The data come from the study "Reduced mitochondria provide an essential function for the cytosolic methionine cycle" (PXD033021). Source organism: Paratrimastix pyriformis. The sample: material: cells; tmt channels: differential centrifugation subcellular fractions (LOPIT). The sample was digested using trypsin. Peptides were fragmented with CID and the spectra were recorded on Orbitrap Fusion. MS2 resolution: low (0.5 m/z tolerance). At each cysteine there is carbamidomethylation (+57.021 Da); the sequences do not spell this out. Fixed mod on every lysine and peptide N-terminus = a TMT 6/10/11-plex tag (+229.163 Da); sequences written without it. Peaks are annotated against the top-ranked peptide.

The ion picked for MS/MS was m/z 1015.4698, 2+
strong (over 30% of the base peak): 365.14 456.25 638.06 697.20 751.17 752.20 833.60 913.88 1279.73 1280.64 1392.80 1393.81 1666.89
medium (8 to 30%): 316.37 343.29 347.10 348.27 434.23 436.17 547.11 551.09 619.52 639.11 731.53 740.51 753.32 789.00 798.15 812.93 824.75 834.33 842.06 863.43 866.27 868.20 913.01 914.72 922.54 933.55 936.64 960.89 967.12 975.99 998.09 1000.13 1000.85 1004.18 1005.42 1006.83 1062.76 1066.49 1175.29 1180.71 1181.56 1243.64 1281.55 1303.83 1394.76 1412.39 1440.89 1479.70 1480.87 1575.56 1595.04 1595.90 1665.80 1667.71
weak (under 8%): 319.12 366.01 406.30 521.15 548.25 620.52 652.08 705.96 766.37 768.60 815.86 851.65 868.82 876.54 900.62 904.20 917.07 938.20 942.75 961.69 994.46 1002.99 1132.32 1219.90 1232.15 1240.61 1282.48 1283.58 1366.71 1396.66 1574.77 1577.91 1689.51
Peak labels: 365.14 -> y2 +CW, 436.17 -> y3 +A, 551.09 -> y4 +D, 638.06 -> y5 +S, 751.17 -> y6 +L, 1574.77 -> y13, 343.29 -> b1 +L, 456.25 -> b2 +I, 619.52 -> b3 +Y, 936.64 -> b6 +SDD, 1180.71 -> b8 +ED, 1279.73 -> b9 +V, 1392.80 -> b10 +L, 1479.70 -> b11 +S, 1665.80 -> b13 +DA, 347.10 -> y2-H2O, 366.01 -> y2 13C, 1480.87 -> b11 13C
Candidates, best first:
1) LIYSDDEDVLSDACW | 0.99
Mass error: +3.0 ppm
Intensity explained: 28%
Backbone bonds with an ion: 10 of 14
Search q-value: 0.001
From protein: Importin subunit alpha (PAPYR_148, A0ABQ8UV00)
Peptide ends: one end was not made by the enzyme